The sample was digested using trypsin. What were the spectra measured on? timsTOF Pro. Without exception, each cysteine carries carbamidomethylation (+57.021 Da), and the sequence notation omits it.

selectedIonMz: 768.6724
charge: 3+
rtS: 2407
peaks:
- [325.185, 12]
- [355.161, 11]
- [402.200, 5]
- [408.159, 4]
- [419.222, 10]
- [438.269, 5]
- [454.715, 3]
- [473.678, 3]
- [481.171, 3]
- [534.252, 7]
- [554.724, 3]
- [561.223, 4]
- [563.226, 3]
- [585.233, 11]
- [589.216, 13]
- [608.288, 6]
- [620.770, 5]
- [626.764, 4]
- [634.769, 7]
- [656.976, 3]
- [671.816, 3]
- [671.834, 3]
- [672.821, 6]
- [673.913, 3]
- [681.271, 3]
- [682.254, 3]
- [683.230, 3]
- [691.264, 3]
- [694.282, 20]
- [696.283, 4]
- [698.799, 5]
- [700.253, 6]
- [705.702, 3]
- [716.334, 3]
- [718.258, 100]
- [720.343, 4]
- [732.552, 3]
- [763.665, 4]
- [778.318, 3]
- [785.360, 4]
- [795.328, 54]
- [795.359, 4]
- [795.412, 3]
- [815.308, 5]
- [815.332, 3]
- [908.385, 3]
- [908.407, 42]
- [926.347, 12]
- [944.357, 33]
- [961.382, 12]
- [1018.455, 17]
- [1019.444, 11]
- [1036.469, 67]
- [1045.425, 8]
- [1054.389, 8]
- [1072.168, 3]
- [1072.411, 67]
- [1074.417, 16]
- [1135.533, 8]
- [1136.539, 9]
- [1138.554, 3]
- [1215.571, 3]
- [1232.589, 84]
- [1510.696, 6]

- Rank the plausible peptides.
  CHSGFEPEQPVQITCDSQGK [99%]

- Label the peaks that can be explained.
  internal QPV at 325.185, internal PEQ at 355.161, y(4)-NH3 at 402.200, b(7)^2 at 408.159, y(4) at 419.222, internal PVQI at 438.269, y(8)^2 at 454.715, y(5) at 534.252, a(5) at 561.223, b(10)^2 at 585.233, b(5) at 589.216, y(11)-NH3^2 at 608.288, b(11)^2 at 634.769, y(12)-H2O^2 at 671.816, y(6) at 694.282, b(12)^2 at 698.799, b(6)-H2O at 700.253, b(6) at 718.258, y(14)-NH3^2 at 785.360, y(7) at 795.328, b(7) at 815.308, y(8) at 908.407, b(8)-H2O at 926.347, b(8) at 944.357, y(9)-H2O at 1018.455, y(9)-NH3 at 1019.444, y(9) at 1036.469, b(9)-H2O at 1054.389, b(9) at 1072.411, y(10) at 1135.533, y(10) 13C at 1136.539, y(11)-NH3 at 1215.571, y(11) at 1232.589

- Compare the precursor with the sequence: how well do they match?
  The theoretical m/z is 768.6722, which gives an error of +0.3 ppm.

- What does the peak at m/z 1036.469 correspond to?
  The peak at m/z 1036.469 is y(9): the last 9 residues (QITCDSQGK), charge 1+.